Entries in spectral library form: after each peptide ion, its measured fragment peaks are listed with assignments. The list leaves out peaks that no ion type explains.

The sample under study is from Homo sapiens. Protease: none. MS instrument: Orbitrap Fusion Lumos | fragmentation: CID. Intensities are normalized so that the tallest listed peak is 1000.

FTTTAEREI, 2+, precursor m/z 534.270
{221.128, 171} "a2"
{231.112, 100} "b2-H2O"
{243.133, 35} "y2-H2O"
{249.122, 234} "b2"
{332.160, 154} "b3-H2O"
{401.207, 950} "y7-H2O(2+)"
{410.213, 118} "y7(2+)"
{415.195, 31} "int ERE"
{417.245, 167} "y3"
{433.208, 151} "b4-H2O"
{451.214, 109} "b4"
{459.718, 36} "b8-H2O(2+)"
{468.724, 291} "b8(2+)"
{504.245, 232} "b5-H2O"
{546.287, 643} "y4"
{617.324, 481} "y5"
{718.370, 423} "y6"
{801.409, 78} "y7-H2O"
{807.393, 143} "b7"
{819.419, 1000} "y7"
{936.438, 167} "b8"
Estimated confidence: 0.99

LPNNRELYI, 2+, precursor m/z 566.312
{277.154, 65} "y2-H2O"
{295.165, 416} "y2"
{307.175, 34} "b3-H2O"
{362.691, 51} "b6(2+)"
{419.232, 96} "b7(2+)"
{482.246, 176} "int PNNR"
{491.759, 61} "b8-H2O(2+)"
{492.250, 247} "b8-NH3(2+)"
{500.763, 649} "b8(2+)"
{509.769, 1000} "y8(2+)"
{595.327, 81} "b5"
{611.285, 67} "int PNNRE"
{693.393, 51} "y5"
{706.365, 39} "b6-H2O"
{707.352, 37} "b6-NH3"
{724.373, 326} "b6"
{789.422, 34} "y6-H2O"
{807.437, 58} "y6"
{820.431, 56} "b7-NH3"
{837.457, 911} "b7"
{921.477, 253} "y7"
{983.493, 31} "b8-NH3"
{1000.520, 290} "b8"
{1018.530, 133} "y8"
Estimated confidence: 0.99

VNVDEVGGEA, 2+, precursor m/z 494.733
{201.086, 25} "y2-H2O"
{214.118, 55} "b2"
{244.091, 78} "int GGE"
{313.187, 98} "b3"
{315.129, 66} "y4-H2O"
{333.139, 742} "y4"
{343.159, 54} "int EVGG"
{428.212, 58} "b4"
{432.208, 806} "y5"
{540.229, 23} "b5-NH3"
{557.255, 811} "b5"
{561.251, 66} "y6"
{639.299, 67} "b6-NH3"
{656.323, 1000} "b6"
{676.278, 254} "y7"
{713.344, 25} "b7"
{770.366, 22} "b8"
{899.411, 207} "b9"
Estimated confidence: 0.99

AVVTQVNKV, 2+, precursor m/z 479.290
{143.117, 113} "a2"
{171.113, 118} "b2"
{173.128, 101} "int VT-CO"
{201.123, 80} "int VT"
{228.170, 27} "y2-H2O"
{243.145, 137} "int NK"
{246.181, 111} "y2"
{270.181, 223} "b3"
{329.183, 18} "int VTQ"
{342.213, 127} "y3-H2O"
{353.218, 18} "b4-H2O"
{360.223, 135} "y3"
{371.228, 63} "b4"
{385.231, 21} "y7-H2O(2+)"
{394.237, 172} "y7(2+)"
{411.744, 117} "b8-H2O(2+)"
{412.237, 352} "b8-NH3(2+)"
{420.750, 1000} "b8(2+)"
{459.292, 161} "y4"
{481.276, 18} "b5-H2O"
{499.287, 236} "b5"
{587.350, 83} "y5"
{598.355, 225} "b6"
{670.388, 116} "y6-H2O"
{688.398, 624} "y6"
{695.373, 51} "b7-NH3"
{712.398, 252} "b7"
{770.442, 54} "y7-NH3"
{787.468, 393} "y7"
{823.470, 94} "b8-NH3"
{840.493, 558} "b8"
Estimated confidence: 0.99